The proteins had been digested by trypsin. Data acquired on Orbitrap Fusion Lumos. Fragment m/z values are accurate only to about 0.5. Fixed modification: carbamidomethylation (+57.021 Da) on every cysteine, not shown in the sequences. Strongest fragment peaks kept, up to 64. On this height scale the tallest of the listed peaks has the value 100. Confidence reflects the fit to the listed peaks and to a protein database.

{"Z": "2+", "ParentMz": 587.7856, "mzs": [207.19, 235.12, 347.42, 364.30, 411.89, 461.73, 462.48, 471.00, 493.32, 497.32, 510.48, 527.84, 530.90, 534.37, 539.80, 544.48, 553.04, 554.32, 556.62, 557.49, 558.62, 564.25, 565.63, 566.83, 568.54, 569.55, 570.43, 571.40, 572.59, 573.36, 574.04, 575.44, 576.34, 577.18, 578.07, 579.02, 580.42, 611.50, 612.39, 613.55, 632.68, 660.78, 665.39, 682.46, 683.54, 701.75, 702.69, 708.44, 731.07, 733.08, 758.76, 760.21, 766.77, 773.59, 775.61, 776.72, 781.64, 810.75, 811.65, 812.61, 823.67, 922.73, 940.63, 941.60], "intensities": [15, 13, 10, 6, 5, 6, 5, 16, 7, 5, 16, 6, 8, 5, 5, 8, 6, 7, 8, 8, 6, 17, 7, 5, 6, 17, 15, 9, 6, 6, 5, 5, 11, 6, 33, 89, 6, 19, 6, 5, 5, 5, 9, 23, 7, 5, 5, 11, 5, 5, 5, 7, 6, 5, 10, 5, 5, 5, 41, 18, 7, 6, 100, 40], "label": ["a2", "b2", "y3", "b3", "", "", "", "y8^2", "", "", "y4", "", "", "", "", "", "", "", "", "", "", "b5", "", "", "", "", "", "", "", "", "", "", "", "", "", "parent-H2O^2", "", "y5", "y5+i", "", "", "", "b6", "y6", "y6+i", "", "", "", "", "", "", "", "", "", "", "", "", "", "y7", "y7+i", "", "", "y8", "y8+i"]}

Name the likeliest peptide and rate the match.
SFEEATYSLK
Estimated confidence: very strong

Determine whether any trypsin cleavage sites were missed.
No.

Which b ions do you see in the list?
b2, b3, b5 and b6.

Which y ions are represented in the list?
y3, y4, y5, y6, y7 and y8.

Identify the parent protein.
Peptidyl-prolyl cis-trans isomerase (SELMODRAFT_105619, D8RQS5), residues 93 to 102.